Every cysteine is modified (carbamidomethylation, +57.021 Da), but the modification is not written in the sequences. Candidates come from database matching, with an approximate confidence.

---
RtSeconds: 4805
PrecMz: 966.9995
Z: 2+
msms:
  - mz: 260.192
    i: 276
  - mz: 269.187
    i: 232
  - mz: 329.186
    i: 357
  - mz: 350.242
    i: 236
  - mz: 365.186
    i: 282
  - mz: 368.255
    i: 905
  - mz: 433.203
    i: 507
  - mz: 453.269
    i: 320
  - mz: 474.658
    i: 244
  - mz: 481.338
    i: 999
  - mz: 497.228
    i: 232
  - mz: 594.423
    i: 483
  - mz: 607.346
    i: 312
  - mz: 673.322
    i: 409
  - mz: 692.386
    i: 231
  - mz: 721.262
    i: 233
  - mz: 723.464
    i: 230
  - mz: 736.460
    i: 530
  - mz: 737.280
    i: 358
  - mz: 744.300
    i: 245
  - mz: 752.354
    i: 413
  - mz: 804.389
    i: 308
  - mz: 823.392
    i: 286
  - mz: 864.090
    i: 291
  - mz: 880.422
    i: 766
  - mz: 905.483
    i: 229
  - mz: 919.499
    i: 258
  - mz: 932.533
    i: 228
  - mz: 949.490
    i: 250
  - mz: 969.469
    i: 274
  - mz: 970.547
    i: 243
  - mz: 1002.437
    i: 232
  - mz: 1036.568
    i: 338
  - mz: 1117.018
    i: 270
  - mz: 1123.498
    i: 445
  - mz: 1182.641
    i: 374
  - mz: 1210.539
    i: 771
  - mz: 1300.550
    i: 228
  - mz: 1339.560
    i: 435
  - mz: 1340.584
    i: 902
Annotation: 433.203 (y3) | 752.354 (y6) | 823.392 (y7) | 880.422 (y8) | 1123.498 (y10) | 1210.539 (y11) | 1339.560 (y12) | 269.187 (b2) | 368.255 (b3) | 481.338 (b4) | 594.423 (b5) | 723.464 (b6) | 350.242 (b3-H2O) | 1036.568 (b9-NH3)
Candidate: (ac)-LLVIIESDQGAFTAEER
Estimated confidence: 0.85
Modifications: acetylation on the N-terminus
Chemical formula: C85H137N21O30
Monoisotopic mass: 1931.9840 Da
Precursor error: +0.2 ppm
Bonds covered: 10 of 16
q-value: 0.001
Measured neutral mass: 1931.984 Da

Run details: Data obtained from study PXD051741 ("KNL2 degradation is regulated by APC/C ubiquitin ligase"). The material is from Arabidopsis thaliana. Conditions of this sample: extract: IgG bead affinity purification, in-gel tryptic digest. Digestion enzyme: trypsin. Recorded on maXis.